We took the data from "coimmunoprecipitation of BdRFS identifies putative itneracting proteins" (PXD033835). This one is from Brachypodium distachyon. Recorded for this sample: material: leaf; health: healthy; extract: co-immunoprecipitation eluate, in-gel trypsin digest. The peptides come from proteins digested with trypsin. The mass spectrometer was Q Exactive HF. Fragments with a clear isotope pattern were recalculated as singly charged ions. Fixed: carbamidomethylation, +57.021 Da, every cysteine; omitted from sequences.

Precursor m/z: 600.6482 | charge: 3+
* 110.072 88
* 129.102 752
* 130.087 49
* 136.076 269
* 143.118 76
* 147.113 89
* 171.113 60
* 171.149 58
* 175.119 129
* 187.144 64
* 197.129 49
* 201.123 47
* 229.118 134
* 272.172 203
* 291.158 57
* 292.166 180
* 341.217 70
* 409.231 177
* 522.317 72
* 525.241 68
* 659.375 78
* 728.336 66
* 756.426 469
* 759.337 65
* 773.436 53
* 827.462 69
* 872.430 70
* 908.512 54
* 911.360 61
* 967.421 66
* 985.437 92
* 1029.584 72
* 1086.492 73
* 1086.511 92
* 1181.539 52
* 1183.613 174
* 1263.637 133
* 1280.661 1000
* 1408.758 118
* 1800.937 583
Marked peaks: 110.072 [Imm-H] | 136.076 [Imm-Y] | 175.119 [y1] | 201.123 [a2] | 229.118 [b2] | 272.172 [y2] | 292.166 [YK internal] | 409.231 [y3] | 522.317 [y4] | 525.241 [PGGQNA internal] | 659.375 [y5] | 756.426 [y6] | 827.462 [y7] | 1183.613 [y11] | 1263.637 [y12-NH3] | 1280.661 [y12] | 1408.758 [y13]
Putative peptide: IDYKPGGQNAPHIHPR [secure, 99%]
Calculated mass: 1798.9227 Da; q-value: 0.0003; Protein match: Germin-like protein (LOC100842710, I1J1V9); Observed mass: 1798.923 Da